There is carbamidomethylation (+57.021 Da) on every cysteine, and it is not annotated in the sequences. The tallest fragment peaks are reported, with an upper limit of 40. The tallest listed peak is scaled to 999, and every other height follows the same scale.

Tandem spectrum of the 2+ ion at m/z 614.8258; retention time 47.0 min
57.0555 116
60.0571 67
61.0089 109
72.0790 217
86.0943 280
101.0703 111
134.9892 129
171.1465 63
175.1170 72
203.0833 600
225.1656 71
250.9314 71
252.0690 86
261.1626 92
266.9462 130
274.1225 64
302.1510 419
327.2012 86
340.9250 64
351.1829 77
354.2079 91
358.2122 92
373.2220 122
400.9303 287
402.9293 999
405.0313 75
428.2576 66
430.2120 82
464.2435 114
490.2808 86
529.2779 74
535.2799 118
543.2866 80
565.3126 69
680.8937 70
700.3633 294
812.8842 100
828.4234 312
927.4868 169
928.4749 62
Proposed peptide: AMVVGAPLEDAR
Est. probability: 90%
Other candidates: none
Molecular formula: C52H89N15O17S | Calculated mass: 1227.6282 Da | Precursor error: +7.2 ppm | Share of listed intensity explained: 42% | Bonds covered: 5 of 11 | Protein match: SH3 domain-containing protein (L484_019422, W9SFI3) | Neutral mass: 1227.637 Da
Identified fragments: 72.0790 immonium V; 86.0943 immonium L/I; 175.1170 y1; 203.0833 b2; 302.1510 b3; 327.2012 int. VVGA; 464.2435 y9(2+); 529.2779 b6; 700.3633 y6; 828.4234 y8; 927.4868 y9

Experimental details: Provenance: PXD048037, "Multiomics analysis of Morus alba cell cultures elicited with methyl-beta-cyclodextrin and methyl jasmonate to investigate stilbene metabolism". Sample origin: Morus alba. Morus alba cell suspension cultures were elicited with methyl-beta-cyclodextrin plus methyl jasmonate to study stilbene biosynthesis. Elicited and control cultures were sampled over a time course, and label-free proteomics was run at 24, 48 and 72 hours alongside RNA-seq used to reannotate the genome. Sample conditions: material: suspension culture cells; extract: total protein, phenol extraction, tryptic digest. Digestion enzyme: trypsin. The instrument in this experiment was 6550 iFunnel Q-TOF LC/MS; ions were fragmented by CID.